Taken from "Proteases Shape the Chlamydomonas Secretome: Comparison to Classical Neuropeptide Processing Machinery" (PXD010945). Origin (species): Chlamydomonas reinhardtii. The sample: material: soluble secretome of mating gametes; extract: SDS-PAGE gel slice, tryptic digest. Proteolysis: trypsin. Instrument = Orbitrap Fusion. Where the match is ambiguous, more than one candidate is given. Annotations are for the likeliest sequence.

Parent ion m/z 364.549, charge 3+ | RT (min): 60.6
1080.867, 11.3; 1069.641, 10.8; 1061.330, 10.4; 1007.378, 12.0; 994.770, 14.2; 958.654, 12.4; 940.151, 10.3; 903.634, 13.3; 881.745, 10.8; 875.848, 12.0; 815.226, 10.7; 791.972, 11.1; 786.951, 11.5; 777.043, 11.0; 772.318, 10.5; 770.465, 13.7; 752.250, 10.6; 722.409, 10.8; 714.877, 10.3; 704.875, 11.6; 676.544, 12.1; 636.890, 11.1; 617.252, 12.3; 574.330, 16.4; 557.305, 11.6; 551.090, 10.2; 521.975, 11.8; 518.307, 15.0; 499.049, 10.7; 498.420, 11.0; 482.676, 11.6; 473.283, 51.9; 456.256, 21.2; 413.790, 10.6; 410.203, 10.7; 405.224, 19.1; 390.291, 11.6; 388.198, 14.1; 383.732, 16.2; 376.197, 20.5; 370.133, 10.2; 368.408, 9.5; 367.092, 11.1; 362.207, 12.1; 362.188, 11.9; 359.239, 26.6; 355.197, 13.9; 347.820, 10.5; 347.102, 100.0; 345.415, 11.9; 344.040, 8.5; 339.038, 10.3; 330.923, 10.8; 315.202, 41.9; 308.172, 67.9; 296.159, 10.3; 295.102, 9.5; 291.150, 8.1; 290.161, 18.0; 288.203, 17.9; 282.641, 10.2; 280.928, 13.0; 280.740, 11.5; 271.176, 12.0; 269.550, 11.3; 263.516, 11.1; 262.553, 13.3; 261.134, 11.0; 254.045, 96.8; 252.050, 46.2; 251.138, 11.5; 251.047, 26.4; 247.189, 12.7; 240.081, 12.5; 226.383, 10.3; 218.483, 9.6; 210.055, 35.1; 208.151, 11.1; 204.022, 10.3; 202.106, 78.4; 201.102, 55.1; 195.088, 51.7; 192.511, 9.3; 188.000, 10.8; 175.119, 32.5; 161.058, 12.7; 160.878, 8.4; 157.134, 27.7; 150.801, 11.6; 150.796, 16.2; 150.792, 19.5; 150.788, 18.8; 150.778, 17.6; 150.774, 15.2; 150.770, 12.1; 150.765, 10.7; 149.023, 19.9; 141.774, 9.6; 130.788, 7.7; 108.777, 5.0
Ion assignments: y1 at 175.119, b2 at 195.088, y2-NH3 at 271.176, y2 at 288.203, b3-H2O at 290.161, b3 at 308.172, y3 at 359.239, y7-H2O++ at 383.732, b4 at 405.224, y4-NH3 at 456.256, y4 at 473.283, b5 at 518.307, y5-NH3 at 557.305, y5 at 574.330
Peptide: GHLPLTNALR
Est. probability: 0.99
Modified residues: none | Matched intensity: 21% | Bond coverage: 8 of 9 | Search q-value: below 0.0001 | Source protein: GUN4-like domain-containing protein (CHLRE_05g246800v5, A8I5N5) | Protein's organism: Chlamydomonas reinhardtii | Measured neutral mass: 1090.625 Da | Residues the ladder does not order: G1-H2